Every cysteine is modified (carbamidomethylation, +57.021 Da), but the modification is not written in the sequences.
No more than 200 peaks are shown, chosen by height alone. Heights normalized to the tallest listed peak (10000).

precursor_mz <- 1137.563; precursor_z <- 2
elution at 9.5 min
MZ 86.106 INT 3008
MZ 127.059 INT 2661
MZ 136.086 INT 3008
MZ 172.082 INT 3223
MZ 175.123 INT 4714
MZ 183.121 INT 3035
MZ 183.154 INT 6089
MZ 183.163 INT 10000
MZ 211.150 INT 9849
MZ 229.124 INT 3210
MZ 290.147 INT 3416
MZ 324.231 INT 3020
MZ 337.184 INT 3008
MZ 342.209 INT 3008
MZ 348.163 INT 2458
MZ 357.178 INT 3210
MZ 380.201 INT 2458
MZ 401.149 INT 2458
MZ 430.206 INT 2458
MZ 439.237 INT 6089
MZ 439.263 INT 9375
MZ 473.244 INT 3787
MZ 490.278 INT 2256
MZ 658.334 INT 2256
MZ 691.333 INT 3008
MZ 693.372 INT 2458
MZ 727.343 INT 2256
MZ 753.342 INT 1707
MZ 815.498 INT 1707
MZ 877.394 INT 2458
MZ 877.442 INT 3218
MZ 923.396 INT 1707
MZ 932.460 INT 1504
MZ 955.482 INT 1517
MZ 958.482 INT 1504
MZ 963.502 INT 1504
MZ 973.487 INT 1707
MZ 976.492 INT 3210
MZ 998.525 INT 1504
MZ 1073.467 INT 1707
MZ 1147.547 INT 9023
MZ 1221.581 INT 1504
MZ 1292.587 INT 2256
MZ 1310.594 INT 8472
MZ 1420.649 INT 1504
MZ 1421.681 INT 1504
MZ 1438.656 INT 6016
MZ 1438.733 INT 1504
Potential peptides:
* GNIPILDIQYGNVWSNISDR [highly likely, 90%]
Mods: none; Intensity explained: 28%; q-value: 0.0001; Observed mass: 2273.111 Da
Peak identities: 290.147 is y(2); 357.178 is int. DIQ; 473.244 is y(4)-NH3; 691.333 is y(6); 958.482 is y(8)-H2O; 976.492 is y(8); 1147.547 is y(10); 1292.587 is y(11)-H2O; 1310.594 is y(11); 1420.649 is y(12)-H2O; 1438.656 is y(12)

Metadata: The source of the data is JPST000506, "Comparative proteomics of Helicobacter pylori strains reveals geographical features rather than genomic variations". Experimental condition: organism: Helicobacter pylori. Digested with trypsin.